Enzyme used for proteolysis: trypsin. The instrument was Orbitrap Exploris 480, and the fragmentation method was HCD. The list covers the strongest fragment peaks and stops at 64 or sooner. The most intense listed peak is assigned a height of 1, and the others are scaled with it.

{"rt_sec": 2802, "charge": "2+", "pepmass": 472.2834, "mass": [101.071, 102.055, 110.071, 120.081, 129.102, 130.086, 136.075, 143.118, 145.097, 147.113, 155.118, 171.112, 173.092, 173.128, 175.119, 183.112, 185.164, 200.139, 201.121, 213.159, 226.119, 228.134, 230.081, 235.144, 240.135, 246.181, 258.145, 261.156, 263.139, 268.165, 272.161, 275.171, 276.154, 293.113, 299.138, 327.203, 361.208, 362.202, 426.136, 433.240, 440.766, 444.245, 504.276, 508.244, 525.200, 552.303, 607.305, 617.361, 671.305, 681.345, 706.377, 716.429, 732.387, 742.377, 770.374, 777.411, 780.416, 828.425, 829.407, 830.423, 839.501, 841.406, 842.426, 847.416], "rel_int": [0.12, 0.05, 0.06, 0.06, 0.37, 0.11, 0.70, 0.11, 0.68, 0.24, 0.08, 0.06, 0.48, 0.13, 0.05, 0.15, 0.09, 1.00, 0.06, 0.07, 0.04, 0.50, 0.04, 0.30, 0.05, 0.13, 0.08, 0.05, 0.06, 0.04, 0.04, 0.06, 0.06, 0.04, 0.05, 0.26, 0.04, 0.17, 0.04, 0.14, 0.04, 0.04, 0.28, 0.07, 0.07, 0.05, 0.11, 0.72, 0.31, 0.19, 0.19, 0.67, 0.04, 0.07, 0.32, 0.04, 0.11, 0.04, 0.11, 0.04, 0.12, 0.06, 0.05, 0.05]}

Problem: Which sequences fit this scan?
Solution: NLVLAASQK
Assignment confidence: 99%

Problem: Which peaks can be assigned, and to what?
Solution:
101.071: imm(Q)
129.102: y1-H2O
130.086: y1-NH3
147.113: y1
185.164: internal-LV-CO
200.139: a2
213.159: internal-LV
228.134: b2
258.145: y2-NH3
275.171: y2
327.203: b3
362.202: y3
433.240: y4
504.276: y5
617.361: y6
716.429: y7
Likely interfering peptide: TAVYM[Oxidation]DVK [z=2] - b2 173.092, y2 246.181, b3 272.161, y3 361.208, y4 508.244, y5 671.305, y6 770.374, y7 841.406